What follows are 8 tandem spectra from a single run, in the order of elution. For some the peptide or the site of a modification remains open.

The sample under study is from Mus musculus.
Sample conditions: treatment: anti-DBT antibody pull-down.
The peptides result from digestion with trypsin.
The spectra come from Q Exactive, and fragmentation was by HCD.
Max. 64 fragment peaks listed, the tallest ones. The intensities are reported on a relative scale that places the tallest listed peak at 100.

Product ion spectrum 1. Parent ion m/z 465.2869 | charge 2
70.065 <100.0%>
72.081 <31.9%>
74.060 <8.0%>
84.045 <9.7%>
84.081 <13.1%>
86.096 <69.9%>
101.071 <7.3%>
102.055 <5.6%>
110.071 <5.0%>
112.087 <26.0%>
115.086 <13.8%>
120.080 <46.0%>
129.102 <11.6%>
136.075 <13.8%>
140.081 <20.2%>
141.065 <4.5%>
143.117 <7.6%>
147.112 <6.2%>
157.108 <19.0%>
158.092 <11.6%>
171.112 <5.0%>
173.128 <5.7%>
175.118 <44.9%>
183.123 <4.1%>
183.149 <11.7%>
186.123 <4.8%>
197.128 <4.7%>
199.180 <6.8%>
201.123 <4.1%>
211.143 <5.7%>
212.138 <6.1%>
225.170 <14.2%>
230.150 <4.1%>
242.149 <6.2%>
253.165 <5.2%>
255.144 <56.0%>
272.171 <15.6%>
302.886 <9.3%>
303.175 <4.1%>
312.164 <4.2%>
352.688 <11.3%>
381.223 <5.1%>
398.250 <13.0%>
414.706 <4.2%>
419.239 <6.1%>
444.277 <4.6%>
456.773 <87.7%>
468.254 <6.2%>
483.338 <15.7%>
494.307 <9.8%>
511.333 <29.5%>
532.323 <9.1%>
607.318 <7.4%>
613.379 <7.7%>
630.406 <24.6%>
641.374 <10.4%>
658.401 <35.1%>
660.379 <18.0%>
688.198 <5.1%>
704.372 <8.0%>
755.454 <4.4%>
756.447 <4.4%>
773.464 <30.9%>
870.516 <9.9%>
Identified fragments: no assignments
Putative IDs: no reliable match

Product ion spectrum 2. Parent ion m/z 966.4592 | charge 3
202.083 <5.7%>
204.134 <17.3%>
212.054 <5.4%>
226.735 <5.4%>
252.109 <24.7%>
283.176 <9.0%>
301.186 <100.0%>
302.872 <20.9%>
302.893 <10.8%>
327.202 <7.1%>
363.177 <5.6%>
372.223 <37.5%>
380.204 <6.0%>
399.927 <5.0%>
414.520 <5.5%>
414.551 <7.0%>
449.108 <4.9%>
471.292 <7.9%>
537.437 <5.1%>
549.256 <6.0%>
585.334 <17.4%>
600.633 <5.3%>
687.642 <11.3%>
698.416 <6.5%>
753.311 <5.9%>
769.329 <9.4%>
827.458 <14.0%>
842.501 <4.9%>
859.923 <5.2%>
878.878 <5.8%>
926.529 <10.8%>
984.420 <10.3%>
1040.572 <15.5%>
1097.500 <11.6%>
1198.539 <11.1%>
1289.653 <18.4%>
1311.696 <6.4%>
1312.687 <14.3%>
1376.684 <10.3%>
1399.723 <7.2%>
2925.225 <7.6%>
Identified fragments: [(301.186, "y3"), (372.223, "y4"), (252.109, "b2"), (585.334, "y6"), (204.134, "y2"), (1040.572, "y10"), (827.458, "y8"), (1097.500, "b9"), (926.529, "y9"), (984.420, "b8"), (769.329, "b6"), (283.176, "y3-H2O"), (471.292, "y5"), (327.202, "int INV"), (698.416, "y7"), (1311.696, "y13"), (380.204, "b3"), (549.256, "b9²⁺"), (363.177, "b3-NH3")]
Putative IDs:
1) NHKEEMSQLTGQN[Deamidated]SGDVNVEINVAPGK as its M+1 isotope, favoured, 65%
2) NHKEEMSQLTGQ[Deamidated]NSGDVNVEINVAPGK as its M+1 isotope, outside chance, 20%
Source protein: Keratin, type I cytoskeletal 9 (KRT9, P35527) | Species: Homo sapiens

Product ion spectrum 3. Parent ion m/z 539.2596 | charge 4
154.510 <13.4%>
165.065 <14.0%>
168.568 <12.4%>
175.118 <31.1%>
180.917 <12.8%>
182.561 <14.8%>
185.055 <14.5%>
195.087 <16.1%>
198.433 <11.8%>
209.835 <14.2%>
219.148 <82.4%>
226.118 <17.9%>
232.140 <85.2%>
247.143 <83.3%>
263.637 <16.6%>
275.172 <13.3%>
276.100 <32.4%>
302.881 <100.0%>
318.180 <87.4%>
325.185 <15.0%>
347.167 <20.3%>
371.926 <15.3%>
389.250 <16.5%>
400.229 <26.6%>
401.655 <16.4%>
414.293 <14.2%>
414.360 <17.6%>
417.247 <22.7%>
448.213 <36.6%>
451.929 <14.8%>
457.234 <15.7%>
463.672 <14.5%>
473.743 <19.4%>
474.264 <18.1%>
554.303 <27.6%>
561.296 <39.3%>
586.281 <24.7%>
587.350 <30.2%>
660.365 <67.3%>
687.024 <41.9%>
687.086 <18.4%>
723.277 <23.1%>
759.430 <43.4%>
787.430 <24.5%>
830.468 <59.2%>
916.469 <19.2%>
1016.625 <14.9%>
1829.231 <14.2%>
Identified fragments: [(232.140, "y2"), (561.296, "y5"), (448.213, "y4"), (175.118, "y1"), (347.167, "y3")]
Putative IDs:
1) TDM[Oxidation]RAC[Carbamidomethyl]WLKDGIELTDGR as its M+1 isotope, favoured, 75%
2) TDMRAC[Carbamidomethyl]W[Oxidation]LKDGIELTDGR as its M+1 isotope, outside chance, 10%
Source protein: Obscurin (Obscn, A2AAJ9) | Species: Mus musculus

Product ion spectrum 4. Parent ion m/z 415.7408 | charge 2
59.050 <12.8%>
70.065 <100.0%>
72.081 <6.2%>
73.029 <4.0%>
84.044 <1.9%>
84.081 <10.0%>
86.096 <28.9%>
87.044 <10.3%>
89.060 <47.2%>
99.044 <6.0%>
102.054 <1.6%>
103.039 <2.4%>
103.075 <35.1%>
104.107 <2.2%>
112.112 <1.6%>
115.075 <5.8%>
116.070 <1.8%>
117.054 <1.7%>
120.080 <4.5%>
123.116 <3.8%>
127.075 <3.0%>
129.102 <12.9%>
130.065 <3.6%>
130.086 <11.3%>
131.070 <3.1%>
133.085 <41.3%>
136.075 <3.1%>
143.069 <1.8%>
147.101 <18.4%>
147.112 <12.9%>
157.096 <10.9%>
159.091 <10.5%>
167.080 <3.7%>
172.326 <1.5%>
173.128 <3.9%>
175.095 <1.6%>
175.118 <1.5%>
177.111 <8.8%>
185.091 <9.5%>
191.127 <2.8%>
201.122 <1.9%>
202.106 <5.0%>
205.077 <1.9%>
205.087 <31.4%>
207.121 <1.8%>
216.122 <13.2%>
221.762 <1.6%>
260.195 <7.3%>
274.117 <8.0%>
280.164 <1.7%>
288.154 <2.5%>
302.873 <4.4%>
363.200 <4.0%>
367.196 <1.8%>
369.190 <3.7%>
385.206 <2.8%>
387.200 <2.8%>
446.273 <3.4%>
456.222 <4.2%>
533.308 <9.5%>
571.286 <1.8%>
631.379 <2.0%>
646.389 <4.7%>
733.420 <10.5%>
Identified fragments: [(70.065, "imm P"), (86.096, "imm L/I"), (147.112, "y1"), (129.102, "y1-H2O"), (130.086, "y1-NH3"), (157.096, "a2"), (733.420, "y6"), (159.091, "imm W"), (84.081, "imm K-NH3"), (185.091, "b2"), (533.308, "y4"), (260.195, "y2"), (646.389, "y5"), (369.190, "int ISW-H2O"), (167.080, "b2-H2O"), (446.273, "y3"), (387.200, "int ISW"), (385.206, "b4"), (288.154, "int SIS"), (571.286, "b5"), (367.196, "b4-H2O"), (280.164, "b3-H2O")]
Putative IDs:
1) PSISWLK, secure, 99%
Modified residues: none | Formula: C40H63N9O10 | Mass error: -3.3 ppm | Bonds covered: 6 of 6

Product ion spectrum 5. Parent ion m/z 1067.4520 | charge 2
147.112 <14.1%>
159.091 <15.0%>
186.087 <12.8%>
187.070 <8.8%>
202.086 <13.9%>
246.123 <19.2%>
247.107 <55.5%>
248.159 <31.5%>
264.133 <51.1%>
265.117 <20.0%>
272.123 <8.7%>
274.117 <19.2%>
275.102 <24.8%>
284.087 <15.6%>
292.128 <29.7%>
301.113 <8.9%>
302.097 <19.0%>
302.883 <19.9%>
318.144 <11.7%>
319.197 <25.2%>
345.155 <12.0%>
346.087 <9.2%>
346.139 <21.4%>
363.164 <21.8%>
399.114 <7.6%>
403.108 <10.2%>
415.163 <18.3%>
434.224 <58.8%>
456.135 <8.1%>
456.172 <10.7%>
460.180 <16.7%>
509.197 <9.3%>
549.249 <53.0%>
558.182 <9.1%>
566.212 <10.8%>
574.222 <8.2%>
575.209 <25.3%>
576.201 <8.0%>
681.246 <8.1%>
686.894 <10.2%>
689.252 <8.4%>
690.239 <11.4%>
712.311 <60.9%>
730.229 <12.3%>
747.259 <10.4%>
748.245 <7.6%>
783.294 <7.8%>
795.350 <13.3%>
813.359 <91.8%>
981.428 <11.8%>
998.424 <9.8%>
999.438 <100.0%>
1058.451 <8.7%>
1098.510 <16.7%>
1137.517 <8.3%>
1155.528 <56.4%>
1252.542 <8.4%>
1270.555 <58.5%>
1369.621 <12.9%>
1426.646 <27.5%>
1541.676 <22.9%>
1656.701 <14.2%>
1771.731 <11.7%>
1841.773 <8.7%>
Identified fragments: [(999.438, "y8"), (813.359, "y7"), (712.311, "y6"), (434.224, "y4"), (1270.555, "y11"), (1155.528, "y10"), (247.107, "int TY-H2O"), (549.249, "y5"), (264.133, "a2"), (248.159, "y2"), (292.128, "b2"), (1426.646, "y13"), (575.209, "b5-NH3"), (319.197, "y3"), (275.102, "b2-NH3"), (1541.676, "y14"), (363.164, "b3"), (346.139, "b3-NH3"), (265.117, "int TY"), (274.117, "b2-H2O"), (302.097, "int DDA"), (460.180, "b4-NH3"), (1098.510, "y9"), (159.091, "imm W"), (1656.701, "y15"), (147.112, "y1"), (795.350, "y7-H2O"), (1369.621, "y12"), (186.087, "int AN"), (345.155, "b3-H2O"), (981.428, "y8-H2O"), (690.239, "b6-NH3"), (747.259, "b7-NH3"), (301.113, "int AND"), (187.070, "int DA"), (1841.773, "y17"), (272.123, "int N[Deamidated]GV"), (689.252, "b6-H2O"), (1252.542, "y11-H2O"), (1137.517, "y10-H2O"), (574.222, "b5-H2O")]
Putative IDs:
1) QYANDN[Deamidated]GVDGVWTYDDATK as its M+1 isotope, probable, 90%
Modified residues: deamidation on N6 | Formula: C92H129N23O36 | Bonds covered: 17 of 18 | Source protein: Immunoglobulin G-binding protein G (spg, P06654) | Species: Streptococcus sp.

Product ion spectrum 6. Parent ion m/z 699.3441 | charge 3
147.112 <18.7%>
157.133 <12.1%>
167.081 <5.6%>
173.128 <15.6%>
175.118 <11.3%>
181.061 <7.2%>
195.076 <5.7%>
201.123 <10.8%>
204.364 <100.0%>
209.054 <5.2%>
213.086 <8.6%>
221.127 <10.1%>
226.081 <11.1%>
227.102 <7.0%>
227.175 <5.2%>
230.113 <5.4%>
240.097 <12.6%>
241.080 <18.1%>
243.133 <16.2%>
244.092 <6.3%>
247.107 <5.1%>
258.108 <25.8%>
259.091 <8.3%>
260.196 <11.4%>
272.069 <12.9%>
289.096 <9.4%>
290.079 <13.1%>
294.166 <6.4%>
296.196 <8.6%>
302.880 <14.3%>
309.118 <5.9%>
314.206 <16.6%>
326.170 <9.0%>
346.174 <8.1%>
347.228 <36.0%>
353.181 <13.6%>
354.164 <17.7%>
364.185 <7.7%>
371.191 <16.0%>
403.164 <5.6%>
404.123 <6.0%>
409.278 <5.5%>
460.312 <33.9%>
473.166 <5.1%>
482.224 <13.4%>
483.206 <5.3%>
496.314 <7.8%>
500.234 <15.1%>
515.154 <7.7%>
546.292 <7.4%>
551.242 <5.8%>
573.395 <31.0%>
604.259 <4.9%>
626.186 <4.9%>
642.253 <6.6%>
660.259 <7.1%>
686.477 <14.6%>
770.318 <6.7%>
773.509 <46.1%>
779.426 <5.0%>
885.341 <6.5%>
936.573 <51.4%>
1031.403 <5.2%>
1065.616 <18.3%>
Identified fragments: [(936.573, "y8"), (773.509, "y7"), (347.228, "y3"), (460.312, "y4"), (573.395, "y5"), (258.108, "b2"), (147.112, "y1"), (1065.616, "y9"), (241.080, "b2-NH3"), (354.164, "b3-NH3"), (314.206, "int SLL"), (243.133, "int EI"), (371.191, "b3"), (173.128, "int SL-CO"), (500.234, "b4"), (686.477, "y6"), (353.181, "b3-H2O"), (482.224, "b4-H2O"), (290.079, "int EC[Carbamidomethyl]"), (272.069, "int EC[Carbamidomethyl]-H2O"), (240.097, "b2-H2O"), (260.196, "y2"), (201.123, "int SL"), (289.096, "int C[Carbamidomethyl]Q"), (296.196, "int SLL-H2O"), (346.174, "int YSL-H2O"), (364.185, "int YSL"), (660.259, "b5"), (770.318, "b6-H2O"), (642.253, "b5-H2O"), (885.341, "b7-H2O"), (244.092, "int QN[Deamidated]"), (404.123, "int C[Carbamidomethyl]QN[Deamidated]"), (403.164, "int IEC[Carbamidomethyl]"), (230.113, "a2"), (483.206, "b4-NH3"), (1031.403, "b8"), (227.175, "int LL")]
Putative IDs:
1) QEIEC[Carbamidomethyl]QN[Deamidated]QEYSLLLSIK, uncertain, 45%
2) QEIEC[Carbamidomethyl]QNQ[Deamidated]EYSLLLSIK, outside chance, 35%
3) QEIEC[Carbamidomethyl]Q[Deamidated]NQEYSLLLSIK, outside chance, 15%
Source protein: Keratin, type I cytoskeletal 9 (KRT9, P35527) | Species: Homo sapiens

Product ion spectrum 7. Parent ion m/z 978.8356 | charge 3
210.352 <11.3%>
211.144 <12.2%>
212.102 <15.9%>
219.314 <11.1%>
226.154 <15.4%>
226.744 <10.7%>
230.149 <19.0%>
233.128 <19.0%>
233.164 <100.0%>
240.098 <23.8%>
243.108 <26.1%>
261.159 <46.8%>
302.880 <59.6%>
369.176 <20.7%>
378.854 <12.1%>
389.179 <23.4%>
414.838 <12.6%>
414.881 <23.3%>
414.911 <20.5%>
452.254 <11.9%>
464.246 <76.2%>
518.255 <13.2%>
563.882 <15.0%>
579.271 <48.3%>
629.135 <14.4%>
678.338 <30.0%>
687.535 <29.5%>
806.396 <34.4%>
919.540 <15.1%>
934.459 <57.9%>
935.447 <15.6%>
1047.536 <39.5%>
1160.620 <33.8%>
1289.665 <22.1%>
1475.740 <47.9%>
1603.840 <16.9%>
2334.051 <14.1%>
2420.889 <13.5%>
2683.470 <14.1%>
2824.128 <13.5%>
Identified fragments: [(233.164, "a2"), (464.246, "y4"), (934.459, "y8"), (579.271, "y5"), (1475.740, "y12"), (261.159, "b2"), (1047.536, "y9"), (806.396, "y7"), (1160.620, "y10"), (678.338, "y6"), (1289.665, "y11"), (230.149, "int TK"), (1603.840, "y13"), (518.255, "b4")]
Putative IDs:
1) FLEQQN[Deamidated]QVLQTKWELLQQVDTSTR as its M+1 isotope, favoured, 70%
2) FLEQQ[Deamidated]NQVLQTKWELLQQVDTSTR as its M+1 isotope, outside chance, 15%
Source protein: Keratin, type II cytoskeletal 1 (KRT1, P04264) | Species: Homo sapiens

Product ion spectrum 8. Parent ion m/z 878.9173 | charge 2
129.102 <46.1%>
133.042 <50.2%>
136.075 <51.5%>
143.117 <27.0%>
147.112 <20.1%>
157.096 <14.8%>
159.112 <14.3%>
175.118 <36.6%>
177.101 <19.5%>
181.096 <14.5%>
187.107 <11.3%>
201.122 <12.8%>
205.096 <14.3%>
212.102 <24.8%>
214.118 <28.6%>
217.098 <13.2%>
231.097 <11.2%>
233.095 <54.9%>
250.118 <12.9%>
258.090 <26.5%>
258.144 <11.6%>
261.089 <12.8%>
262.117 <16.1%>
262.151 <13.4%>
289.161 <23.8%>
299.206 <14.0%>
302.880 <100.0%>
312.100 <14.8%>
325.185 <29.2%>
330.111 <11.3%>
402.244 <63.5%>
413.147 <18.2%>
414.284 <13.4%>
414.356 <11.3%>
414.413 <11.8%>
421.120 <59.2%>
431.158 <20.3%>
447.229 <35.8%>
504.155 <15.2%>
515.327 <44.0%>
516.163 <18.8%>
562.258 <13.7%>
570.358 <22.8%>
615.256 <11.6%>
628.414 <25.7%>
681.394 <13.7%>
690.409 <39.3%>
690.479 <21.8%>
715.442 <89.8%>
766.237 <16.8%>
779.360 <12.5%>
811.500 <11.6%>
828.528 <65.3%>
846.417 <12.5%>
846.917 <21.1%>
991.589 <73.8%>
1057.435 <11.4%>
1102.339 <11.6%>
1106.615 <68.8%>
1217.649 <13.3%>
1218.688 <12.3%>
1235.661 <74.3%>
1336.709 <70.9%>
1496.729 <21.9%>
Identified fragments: [(715.442, "y6"), (1235.661, "y10"), (991.589, "y8"), (1336.709, "y11"), (1106.615, "y9"), (828.528, "y7"), (402.244, "y3"), (421.120, "b3"), (233.095, "a2"), (136.075, "imm Y"), (133.042, "imm C(cam)"), (515.327, "y4"), (175.118, "y1"), (628.414, "y5"), (289.161, "y2"), (1496.729, "y12"), (846.917, "precursor-CH4SO²⁺"), (766.237, "b6"), (504.155, "b4-H2O"), (1217.649, "y10-H2O"), (261.089, "b2"), (201.122, "int LS"), (811.500, "y7-NH3"), (231.097, "int TE")]
Putative IDs:
1) M[Oxidation]P[Oxidation]C[Carbamidomethyl]TEDYLSLILNR, probable, 90%
Modified residues: oxidation on M1, oxidation on P2 and carbamidomethylation on C3 | Formula: C74H121N19O26S2 | Mass error: +1.6 ppm | Bonds covered: 12 of 13 | Source protein: Albumin (ALB, P02769) | Species: Bos taurus